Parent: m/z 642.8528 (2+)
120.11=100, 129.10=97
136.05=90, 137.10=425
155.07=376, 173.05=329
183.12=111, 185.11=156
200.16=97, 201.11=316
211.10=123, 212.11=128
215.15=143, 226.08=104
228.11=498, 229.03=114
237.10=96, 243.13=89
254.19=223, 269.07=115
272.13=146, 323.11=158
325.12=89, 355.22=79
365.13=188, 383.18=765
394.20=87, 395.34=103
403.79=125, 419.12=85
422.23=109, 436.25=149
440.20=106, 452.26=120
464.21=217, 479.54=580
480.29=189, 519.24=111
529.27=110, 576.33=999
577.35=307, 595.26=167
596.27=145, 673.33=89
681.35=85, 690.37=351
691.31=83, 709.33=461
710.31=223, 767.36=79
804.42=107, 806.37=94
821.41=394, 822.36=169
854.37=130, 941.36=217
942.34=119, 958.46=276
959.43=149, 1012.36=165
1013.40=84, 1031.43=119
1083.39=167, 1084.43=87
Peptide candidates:
1) LNVHMNPPQVK(+8): 99%
Error: +0.8 ppm | Intensity explained: 56% | Residues the ladder does not order: L1-N2, P8-Q9
Explained peaks:
m/z 576.33: y5
m/z 479.54: y8++
m/z 228.11: b2
m/z 709.33: b6
m/z 137.10: y1-H2O
m/z 821.41: y7
m/z 155.07: y1
m/z 690.37: y6
m/z 577.35: y5 iso1
m/z 958.46: y8
m/z 254.19: y2
m/z 710.31: b6 iso1
m/z 464.21: b4
m/z 822.36: y7 iso1
m/z 595.26: b5
m/z 436.25: a4
m/z 959.43: y8 iso1
m/z 211.10: b2-NH3
m/z 1031.43: b9
m/z 529.27: y9++
m/z 804.42: y7-NH3
m/z 200.16: a2
m/z 237.10: y2-NH3
m/z 806.37: b7
m/z 673.33: y6-NH3
m/z 681.35: a6
m/z 355.22: b6++

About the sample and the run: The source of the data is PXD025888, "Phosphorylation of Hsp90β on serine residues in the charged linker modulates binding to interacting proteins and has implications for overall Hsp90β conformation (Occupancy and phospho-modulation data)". Species sampled: Homo sapiens. Spectrometer: Orbitrap Fusion. Fragment tolerance: 0.5 m/z.